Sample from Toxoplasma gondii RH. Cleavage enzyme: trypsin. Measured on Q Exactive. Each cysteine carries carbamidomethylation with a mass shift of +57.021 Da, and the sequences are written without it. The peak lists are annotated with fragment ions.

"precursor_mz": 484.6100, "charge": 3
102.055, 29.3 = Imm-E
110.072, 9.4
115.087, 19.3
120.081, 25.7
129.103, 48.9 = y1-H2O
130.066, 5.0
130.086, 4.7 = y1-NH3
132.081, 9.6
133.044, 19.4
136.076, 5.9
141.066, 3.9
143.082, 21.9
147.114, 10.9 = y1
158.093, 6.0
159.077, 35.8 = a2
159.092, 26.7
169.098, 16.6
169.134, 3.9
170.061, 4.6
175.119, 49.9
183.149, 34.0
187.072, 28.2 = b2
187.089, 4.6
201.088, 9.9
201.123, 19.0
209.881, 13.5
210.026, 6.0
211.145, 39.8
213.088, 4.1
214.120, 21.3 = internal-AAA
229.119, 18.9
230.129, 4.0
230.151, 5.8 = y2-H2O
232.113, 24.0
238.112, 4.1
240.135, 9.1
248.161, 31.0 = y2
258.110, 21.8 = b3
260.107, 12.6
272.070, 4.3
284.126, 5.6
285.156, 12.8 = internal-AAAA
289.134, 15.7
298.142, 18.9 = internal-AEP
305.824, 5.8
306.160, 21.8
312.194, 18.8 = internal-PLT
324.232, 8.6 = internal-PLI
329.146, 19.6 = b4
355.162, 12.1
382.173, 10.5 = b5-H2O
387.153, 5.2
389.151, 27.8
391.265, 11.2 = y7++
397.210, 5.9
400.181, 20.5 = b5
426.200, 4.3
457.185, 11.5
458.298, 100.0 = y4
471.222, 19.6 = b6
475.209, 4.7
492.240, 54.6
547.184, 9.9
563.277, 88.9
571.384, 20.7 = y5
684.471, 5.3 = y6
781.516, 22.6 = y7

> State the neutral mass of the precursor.
1450.808 Da = 3 × (m/z − 1.00728).

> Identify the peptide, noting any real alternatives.
DAAAAAAEPLIPLTK
Est. probability: 0.99

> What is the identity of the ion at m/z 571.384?
m/z 571.384 is due to y5, that is, the last 5 residues (IPLTK), charge 1+.

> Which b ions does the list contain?
b2, b3, b4, b5 and b6.

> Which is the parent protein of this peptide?
asparagine--tRNA ligase (TGRH88_080960, A0A7J6K728), residues 384 to 398.

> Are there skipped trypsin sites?
None present.